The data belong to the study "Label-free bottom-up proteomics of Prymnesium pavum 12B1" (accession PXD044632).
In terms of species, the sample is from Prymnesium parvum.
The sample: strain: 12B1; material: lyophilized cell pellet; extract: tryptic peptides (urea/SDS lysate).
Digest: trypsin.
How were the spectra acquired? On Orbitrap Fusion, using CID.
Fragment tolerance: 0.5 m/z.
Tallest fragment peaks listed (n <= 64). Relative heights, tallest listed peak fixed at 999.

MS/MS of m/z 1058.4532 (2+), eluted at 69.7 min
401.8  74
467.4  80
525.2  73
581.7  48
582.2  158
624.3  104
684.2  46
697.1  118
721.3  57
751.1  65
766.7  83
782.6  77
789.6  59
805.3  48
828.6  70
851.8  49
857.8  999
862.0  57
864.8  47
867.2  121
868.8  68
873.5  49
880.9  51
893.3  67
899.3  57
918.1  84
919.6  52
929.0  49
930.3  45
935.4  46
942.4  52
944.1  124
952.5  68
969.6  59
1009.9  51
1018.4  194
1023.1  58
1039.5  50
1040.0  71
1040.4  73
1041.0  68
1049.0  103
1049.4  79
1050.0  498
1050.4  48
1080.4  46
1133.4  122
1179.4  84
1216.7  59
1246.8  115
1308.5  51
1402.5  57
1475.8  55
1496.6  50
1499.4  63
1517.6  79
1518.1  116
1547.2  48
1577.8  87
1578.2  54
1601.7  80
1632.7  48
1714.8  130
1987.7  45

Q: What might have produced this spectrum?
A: QSADPAAASALDHAIDDC[Carbamidomethyl]C[Carbamidomethyl]K
How sure: 99%
Lower-ranked matches: none found

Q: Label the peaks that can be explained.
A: 467.4 y3, 582.2 y4, 697.1 y5, 1018.4 y8, 1133.4 y9, 1475.8 y13, 1714.8 y16, 857.8 y16++, 1987.7 y19, 624.3 b7-NH3, 1080.4 b12-H2O, 1402.5 b15-NH3, 1517.6 b16-NH3, 1632.7 b17-NH3, 1049.4 precursor-H2O++

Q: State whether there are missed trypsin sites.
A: There are none.

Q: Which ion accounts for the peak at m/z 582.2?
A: m/z 582.2 = y4; the last 4 residues (DCCK), charge 1+.

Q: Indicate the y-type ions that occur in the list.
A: y3, y4, y5, y8, y9, y13, y16 and y19.

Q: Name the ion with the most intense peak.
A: The ion observed at m/z 857.8 is y16++. It represents the last 16 residues (PAAASALDHAIDDCCK), charge 2+.